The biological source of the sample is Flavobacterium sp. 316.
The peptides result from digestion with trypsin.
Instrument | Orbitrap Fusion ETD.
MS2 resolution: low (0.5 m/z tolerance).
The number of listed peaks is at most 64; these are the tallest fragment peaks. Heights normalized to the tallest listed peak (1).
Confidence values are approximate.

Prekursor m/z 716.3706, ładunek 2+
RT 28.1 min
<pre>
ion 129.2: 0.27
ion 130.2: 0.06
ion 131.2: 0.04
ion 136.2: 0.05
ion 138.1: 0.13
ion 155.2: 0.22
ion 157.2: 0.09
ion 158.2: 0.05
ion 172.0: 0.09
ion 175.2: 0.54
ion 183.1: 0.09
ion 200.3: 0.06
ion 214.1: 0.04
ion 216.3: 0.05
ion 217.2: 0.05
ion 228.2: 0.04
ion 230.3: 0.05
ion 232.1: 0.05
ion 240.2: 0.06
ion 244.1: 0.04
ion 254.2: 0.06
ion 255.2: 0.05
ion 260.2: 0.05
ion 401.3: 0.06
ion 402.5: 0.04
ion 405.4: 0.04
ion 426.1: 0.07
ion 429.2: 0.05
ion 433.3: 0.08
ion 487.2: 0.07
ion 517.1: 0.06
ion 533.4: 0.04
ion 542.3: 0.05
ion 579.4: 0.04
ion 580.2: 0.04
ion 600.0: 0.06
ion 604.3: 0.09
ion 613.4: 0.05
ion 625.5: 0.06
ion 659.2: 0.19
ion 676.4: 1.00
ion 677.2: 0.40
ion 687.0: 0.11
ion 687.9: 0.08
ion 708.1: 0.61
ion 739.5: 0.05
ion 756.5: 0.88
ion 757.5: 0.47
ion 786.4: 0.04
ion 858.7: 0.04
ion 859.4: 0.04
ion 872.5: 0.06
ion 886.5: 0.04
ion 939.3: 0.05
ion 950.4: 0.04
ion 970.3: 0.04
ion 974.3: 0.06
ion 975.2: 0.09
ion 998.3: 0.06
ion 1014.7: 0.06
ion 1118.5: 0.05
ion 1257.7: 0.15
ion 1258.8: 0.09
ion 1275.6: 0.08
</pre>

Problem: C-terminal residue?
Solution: Arginine (R).

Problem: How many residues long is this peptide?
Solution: It contains 11 residues.

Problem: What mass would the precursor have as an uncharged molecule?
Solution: Result 1430.727 Da; calc: (m/z − 1.00728) × 2.

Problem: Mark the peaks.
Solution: y1 +R = 175.2, y6 = 756.5, y10 = 1275.6, b3 +RFE = 433.3, b5 +QD = 676.4, b7 +PI = 886.5, b8 +Q = 1014.7, b10 +KD = 1257.7, y1-H2O = 157.2, y3-NH3 = 401.3, y6-NH3 = 739.5, a1 = 129.2, a4 = 533.4, b5-NH3 or y5 = 659.2, b5 13C = 677.2, y6 13C = 757.5, b10 13C = 1258.8

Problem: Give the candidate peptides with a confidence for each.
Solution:
  RFEQDPIQKDR - high, 99%

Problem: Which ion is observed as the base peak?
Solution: It is b5 at m/z 676.4: the first 5 residues (RFEQD), charge 1+.

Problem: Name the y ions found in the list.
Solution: y1, y6 and y10.

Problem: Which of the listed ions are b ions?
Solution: b3, b5, b7, b8 and b10.